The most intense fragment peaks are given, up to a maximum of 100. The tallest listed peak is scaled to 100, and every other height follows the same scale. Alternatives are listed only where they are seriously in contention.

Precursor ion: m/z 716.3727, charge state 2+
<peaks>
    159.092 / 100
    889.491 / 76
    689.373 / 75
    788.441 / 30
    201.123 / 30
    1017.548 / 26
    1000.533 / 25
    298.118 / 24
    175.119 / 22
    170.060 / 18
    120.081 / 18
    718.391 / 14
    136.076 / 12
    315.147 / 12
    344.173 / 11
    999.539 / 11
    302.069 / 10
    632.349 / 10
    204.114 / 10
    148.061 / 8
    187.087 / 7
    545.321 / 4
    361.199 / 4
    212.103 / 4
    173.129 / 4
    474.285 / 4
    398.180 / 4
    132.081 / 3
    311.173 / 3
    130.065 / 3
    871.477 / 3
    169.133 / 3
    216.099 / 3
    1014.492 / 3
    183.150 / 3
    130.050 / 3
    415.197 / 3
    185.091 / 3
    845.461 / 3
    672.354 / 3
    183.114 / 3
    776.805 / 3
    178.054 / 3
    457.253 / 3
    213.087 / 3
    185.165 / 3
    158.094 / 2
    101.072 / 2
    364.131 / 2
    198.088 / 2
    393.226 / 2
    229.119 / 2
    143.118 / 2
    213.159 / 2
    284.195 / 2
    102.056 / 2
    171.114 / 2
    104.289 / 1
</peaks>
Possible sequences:
  DIWQTVGSALWR [firm]
Modified residues: none
Calculated monoisotopic mass: 1430.7306 Da
Intensity explained: 71%
Protein: MKIAA0225 protein (Nup205, Q6ZQG1)
Species: Mus musculus
Measured neutral mass: 1430.731 Da
Peaks accounted for:
Imm-Q	101.072
y1-NH3	158.094
Imm-W	159.092
y1	175.119
int. GSA-H2O	198.088
a2	201.123
int. GSA	216.099
b2	229.119
int. WQ	315.147
y2-NH3	344.173
y2	361.199
b3	415.197
y3-NH3	457.253
y3	474.285
y4	545.321
y5	632.349
y6-NH3	672.354
y6	689.373
y7	788.441
y8-H2O	871.477
y8	889.491
y9-H2O	999.539
y9-NH3	1000.533
y9	1017.548

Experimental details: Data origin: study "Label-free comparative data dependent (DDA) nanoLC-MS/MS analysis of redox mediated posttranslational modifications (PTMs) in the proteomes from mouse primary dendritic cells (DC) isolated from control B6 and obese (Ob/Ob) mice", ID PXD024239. The origin of the sample is Mus musculus. Enzyme: trypsin. Spectra were acquired on Q Exactive HF.